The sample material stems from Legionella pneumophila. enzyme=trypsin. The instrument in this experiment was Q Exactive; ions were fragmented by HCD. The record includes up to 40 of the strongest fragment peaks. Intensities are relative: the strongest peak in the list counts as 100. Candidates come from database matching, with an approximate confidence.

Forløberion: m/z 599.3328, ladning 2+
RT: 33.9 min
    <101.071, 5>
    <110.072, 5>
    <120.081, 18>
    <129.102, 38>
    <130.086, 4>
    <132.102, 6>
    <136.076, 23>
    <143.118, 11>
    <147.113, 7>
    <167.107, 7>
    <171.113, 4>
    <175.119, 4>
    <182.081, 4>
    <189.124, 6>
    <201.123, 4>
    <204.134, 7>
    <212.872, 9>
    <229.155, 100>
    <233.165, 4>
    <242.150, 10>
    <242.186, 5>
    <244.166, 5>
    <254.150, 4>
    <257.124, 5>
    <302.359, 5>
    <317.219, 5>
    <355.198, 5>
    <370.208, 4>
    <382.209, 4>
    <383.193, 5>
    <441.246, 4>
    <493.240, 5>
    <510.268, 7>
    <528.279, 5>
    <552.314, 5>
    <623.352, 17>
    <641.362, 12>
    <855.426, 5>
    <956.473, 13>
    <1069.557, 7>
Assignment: KLTFFDEIGK
Assignment confidence: 99%
Mods: none
Molecular formula: C57H88N12O16
Calculated mass: 1196.6441 Da
Mass error: +5.8 ppm
Share of listed intensity explained: 27%
Backbone bonds with an ion: 6 of 9
Measured neutral mass: 1196.651 Da
Interpreted peaks: 147.113 y1, 204.134 y2, 317.219 y3, 855.426 y7, 956.473 y8, 1069.557 y9, 242.186 b2, 129.102 y1-H2O, 130.086 y1-NH3, 120.081 immonium F